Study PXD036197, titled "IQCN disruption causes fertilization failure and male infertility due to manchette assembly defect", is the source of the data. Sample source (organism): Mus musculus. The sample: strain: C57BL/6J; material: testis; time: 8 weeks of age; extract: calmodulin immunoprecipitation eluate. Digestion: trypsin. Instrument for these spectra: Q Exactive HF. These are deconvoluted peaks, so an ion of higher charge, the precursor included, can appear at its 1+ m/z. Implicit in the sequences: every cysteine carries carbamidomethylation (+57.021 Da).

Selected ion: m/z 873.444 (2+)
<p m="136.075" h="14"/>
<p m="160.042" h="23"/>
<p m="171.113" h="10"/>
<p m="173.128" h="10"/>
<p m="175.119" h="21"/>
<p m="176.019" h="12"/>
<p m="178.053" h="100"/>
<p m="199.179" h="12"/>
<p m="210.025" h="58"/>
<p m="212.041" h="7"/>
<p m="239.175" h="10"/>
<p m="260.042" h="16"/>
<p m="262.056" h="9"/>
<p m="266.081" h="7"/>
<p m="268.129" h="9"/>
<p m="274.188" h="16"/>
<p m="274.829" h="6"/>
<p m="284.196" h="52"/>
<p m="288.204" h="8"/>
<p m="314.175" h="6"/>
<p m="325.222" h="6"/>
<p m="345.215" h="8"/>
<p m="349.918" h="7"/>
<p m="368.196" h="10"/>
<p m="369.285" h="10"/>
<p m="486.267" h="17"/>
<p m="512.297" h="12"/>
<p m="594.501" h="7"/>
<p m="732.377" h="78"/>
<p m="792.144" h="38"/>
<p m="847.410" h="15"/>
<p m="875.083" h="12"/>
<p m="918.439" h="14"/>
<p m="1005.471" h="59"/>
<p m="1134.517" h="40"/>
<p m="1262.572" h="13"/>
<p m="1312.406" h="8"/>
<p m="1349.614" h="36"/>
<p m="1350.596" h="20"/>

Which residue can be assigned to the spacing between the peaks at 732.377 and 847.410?
The spacing of 115.033 matches aspartate (D), whose residue mass is 115.027.

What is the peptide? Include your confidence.
LGLLSQESADGYSHLR
Confidence: 99%

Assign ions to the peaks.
[(732.377, "y6"), (1005.471, "y9"), (284.196, "b3"), (1134.517, "y10"), (1349.614, "y12"), (175.119, "y1"), (847.410, "y7"), (918.439, "y8"), (136.075, "imm Y"), (1262.572, "y11"), (512.297, "y4"), (171.113, "b2"), (288.204, "y2")]

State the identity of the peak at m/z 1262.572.
m/z 1262.572 is due to y11, that is, the last 11 residues (QESADGYSHLR), charge 1+.